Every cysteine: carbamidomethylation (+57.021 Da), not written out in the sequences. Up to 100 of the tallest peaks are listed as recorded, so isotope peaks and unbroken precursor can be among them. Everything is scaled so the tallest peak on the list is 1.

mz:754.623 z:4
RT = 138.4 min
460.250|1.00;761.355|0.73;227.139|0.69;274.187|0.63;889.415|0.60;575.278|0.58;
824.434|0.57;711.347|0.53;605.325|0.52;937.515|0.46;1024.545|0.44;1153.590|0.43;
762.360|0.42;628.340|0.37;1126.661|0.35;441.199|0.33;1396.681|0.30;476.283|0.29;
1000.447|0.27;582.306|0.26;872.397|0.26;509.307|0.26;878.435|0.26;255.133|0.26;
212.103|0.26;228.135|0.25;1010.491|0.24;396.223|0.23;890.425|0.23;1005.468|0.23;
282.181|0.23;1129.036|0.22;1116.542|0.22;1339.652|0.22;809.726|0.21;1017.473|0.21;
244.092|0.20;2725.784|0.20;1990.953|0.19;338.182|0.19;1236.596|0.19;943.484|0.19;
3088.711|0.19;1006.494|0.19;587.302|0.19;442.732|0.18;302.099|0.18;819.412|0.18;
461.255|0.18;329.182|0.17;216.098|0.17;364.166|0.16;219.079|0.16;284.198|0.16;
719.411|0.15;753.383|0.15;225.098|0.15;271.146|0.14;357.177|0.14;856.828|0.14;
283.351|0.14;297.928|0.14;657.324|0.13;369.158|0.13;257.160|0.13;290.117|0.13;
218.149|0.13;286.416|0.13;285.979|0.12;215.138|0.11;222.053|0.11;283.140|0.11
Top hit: VSLSMAGIMAADSVSHTLQVQQWDGEVR, 0.90
Formula: C128H207N37O43S2; Cleavages seen: 9 of 27; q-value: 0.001; Precursor neutral mass: 3014.463 Da; Stretches of unproven order: V1-A6, G7-I8, M9-Q19, G25-E26, V27-R28
Labelled peaks: y2-NH3+ 257.160, y2+ 274.187, b3-H2O+ 282.181, SMA internal 290.117, DGE internal 302.099, y4+ 460.250, y4+ isotope 461.255, y5+ 575.278, y6+ 761.355, y6+ isotope 762.360, y22+++ 809.726, y7+ 889.415, y7+ isotope 890.425, y8-NH3+ 1000.447, y8+ 1017.473, y9+ 1116.542, y20++ 1129.036
Looks chimeric with: NPALIFADADLDQCIETTVR/3 at m/z 754.71, with b2+ 212.103, b3+ 283.140, b4+ 396.223, y4+ 476.283, b5+ 509.307, y5+ 605.325, y7+ 878.435, y8+ 1006.494

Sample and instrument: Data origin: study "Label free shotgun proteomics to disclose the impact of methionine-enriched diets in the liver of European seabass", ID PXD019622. Organism: Dicentrarchus labrax. Recorded for this sample: material: liver; time: 85 days of feeding. The digesting enzyme was trypsin. Instrument: Q Exactive.